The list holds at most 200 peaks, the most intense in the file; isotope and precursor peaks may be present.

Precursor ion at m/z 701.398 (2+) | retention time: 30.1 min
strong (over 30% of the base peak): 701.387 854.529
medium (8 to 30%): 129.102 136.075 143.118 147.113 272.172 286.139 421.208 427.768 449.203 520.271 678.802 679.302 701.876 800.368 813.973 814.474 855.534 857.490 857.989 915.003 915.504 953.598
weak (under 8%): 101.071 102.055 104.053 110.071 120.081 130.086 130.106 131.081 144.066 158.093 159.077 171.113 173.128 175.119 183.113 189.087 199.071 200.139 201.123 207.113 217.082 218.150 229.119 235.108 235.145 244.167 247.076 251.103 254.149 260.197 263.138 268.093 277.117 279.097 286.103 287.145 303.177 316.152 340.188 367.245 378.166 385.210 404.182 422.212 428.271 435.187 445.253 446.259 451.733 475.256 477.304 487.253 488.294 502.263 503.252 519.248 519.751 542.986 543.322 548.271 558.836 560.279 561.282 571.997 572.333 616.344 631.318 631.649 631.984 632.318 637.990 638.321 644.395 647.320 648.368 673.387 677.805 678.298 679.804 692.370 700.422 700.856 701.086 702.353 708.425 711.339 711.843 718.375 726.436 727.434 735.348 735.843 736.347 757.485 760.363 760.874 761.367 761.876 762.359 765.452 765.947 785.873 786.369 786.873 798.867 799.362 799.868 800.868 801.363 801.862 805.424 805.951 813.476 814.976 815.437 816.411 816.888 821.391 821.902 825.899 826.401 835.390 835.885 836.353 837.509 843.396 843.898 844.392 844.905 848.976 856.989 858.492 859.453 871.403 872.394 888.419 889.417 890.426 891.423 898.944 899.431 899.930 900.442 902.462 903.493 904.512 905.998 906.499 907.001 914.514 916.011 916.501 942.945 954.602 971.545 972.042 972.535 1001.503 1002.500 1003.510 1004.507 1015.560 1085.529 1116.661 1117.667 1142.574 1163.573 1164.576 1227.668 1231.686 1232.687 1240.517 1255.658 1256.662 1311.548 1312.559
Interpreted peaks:
- y1, 147.113
- y2, 260.197
- y4, 488.294
- y5, 644.395
- y7, 854.529
- y7²⁺, 427.768
- y8, 953.598
- y8²⁺, 477.304
- y9, 1116.661
- y9²⁺, 558.836
- y10, 1231.686
- y10²⁺, 616.344
- b2, 171.113
- b3, 286.139
- b4, 449.203
- b5, 548.271
- b8, 914.514
- y1-H2O, 129.102
- y1-NH3, 130.086
- y7-NH3, 837.509
- a2, 143.118
- a4, 421.208
- int. PLR, 367.245
- int. DYV, 378.166
- int. PLRPML, 708.425
- immonium M, 104.053
- immonium Y, 136.075
- y1-H2O iso1, 130.106
- b3 iso1, 287.145
- a4 iso1, 422.212
- y7²⁺ iso1, 428.271
- y7 iso1, 855.534
- y8 iso1, 954.602
- y9 iso1, 1117.667
- y10 iso1, 1232.687
Best match: GLDYVPLRPMLK
ID confidence: 99%
Alternative assignments: none in contention
Modified residues: none
Monoisotopic mass: 1400.7850 Da
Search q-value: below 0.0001
Organism: Akkermansia muciniphila
Order taken from the database: G1-L2, P6-L7, P9-M10
Probable co-eluting peptide: RFRYANNDMADLEAKLQEADAAGAR, 4+, precursor 699.84. Ions: y1 175.119, y3 303.177, y5 445.253, y6 560.279, y7 631.318, y8 760.363, y9 888.419, y10 1001.503

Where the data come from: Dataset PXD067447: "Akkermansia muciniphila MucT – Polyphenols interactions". Origin (species): Akkermansia muciniphila ATCC BAA-835. The sample: strain: MucT (ATCC BAA-835); material: cells; medium: basal medium; treatment: vehicle control; time: 21 h. The digest was prepared with trypsin. Instrument = Orbitrap Exploris 480; fragmentation = HCD.